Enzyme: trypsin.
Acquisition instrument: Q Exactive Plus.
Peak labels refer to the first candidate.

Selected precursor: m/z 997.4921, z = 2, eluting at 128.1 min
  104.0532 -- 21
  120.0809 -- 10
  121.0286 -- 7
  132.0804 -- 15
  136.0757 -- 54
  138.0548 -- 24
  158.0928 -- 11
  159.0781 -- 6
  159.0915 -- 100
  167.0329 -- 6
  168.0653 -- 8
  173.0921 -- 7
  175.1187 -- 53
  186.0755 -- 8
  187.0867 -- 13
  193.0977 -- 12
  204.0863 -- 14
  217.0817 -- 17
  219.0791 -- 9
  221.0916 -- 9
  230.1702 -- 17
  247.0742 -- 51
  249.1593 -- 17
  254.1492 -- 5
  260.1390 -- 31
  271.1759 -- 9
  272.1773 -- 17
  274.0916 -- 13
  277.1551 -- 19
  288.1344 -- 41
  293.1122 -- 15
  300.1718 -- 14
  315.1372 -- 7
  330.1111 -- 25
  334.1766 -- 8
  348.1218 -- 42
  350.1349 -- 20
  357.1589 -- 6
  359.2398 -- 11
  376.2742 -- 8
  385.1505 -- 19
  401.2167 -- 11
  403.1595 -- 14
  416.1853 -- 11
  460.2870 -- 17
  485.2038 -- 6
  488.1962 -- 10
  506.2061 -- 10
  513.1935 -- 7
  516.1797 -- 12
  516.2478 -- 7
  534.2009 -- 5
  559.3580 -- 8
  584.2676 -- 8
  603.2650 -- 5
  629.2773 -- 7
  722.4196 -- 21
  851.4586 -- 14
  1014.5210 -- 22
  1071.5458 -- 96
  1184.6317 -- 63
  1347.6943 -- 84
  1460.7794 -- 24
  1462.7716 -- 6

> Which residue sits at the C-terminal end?
It is arginine (R).

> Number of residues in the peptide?
16 amino acid residues.

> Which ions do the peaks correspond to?
104.05 [imm. M]; 136.08 [imm. Y]; 158.09 [y1-NH3]; 159.09 [imm. W]; 173.09 [int. TA]; 175.12 [y1]; 193.10 [int. GY-CO]; 217.08 [int. DT]; 219.08 [a2]; 221.09 [int. GY]; 247.07 [b2]; 249.16 [int. LY-CO]; 260.14 [int. TW-CO]; 271.18 [y2-NH3]; 272.18 [int. WL-CO]; 277.16 [int. LY]; 288.13 [int. TW]; 293.11 [int. YE]; 300.17 [int. WL]; 330.11 [b3-H2O]; 334.18 [int. YLG]; 348.12 [b3]; 350.13 [int. GYE]; 359.24 [y3]; 385.15 [int. DTW-H2O]; 401.22 [int. TWL]; 403.16 [int. DTW]; 460.29 [y4]; 506.21 [a4]; 513.19 [int. GYEY]; 516.25 [int. DTWL]; 534.20 [b4]; 559.36 [y5]; 629.28 [b5-H2O]; 722.42 [y6]; 851.46 [y7]; 1014.52 [y8]; 1071.55 [y9]; 1184.63 [y10]; 1347.69 [y11]; 1460.78 [y12]

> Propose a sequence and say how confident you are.
MDTWLYLGYEYVTALR - confident